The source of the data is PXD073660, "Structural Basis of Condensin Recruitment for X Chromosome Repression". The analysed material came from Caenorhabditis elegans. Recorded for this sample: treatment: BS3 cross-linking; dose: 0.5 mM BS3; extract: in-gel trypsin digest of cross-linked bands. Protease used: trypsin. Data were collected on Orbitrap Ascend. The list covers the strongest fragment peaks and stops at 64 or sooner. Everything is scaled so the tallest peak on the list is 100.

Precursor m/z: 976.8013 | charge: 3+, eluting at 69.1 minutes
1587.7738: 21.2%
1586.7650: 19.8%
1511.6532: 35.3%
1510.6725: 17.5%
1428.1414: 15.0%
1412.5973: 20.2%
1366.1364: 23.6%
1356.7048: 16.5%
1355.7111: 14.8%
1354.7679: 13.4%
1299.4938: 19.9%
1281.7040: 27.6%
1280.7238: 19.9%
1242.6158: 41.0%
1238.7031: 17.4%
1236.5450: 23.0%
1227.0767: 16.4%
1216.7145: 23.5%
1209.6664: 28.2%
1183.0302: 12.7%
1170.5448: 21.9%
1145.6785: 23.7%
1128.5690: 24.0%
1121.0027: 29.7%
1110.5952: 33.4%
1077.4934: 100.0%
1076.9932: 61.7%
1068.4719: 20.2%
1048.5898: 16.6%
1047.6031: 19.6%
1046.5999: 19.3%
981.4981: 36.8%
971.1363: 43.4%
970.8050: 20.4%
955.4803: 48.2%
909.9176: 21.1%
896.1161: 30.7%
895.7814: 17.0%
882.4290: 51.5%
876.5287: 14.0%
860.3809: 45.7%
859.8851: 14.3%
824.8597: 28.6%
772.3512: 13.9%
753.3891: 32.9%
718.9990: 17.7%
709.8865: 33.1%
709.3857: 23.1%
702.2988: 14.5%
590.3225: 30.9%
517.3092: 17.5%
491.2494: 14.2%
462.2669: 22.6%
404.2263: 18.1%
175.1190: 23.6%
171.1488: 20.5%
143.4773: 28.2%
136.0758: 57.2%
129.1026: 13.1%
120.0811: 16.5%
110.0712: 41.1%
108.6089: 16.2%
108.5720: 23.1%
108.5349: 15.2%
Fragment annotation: precursor-CH4SO^3 (955.4803), b16^2 (860.3809), precursor-NH3^3 (971.1363), Imm-H (110.0712), b14 (1511.6532), y9 (1110.5952), y12^2 isotope (709.8865), b15^2 (824.8597), y10 (1209.6664), y1 (175.1190), y11-CH4SO (1216.7145), y12^2 (709.3857), b17^2 (909.9176), precursor-H2O^3 (970.8050), b13 (1412.5973), y11 (1280.7238), b12 (1299.4938), y9-CH4SO isotope (1047.6031), y9-CH4SO (1046.5999), y3 (404.2263), y4 (517.3092), Imm-F (120.0811), y7 (876.5287)
Potential peptides:
1) N[Deamidated]ESGEDHSVDVELVHAVSM[Oxidation]FVILTQR	80%
Observed mass: 2927.382 Da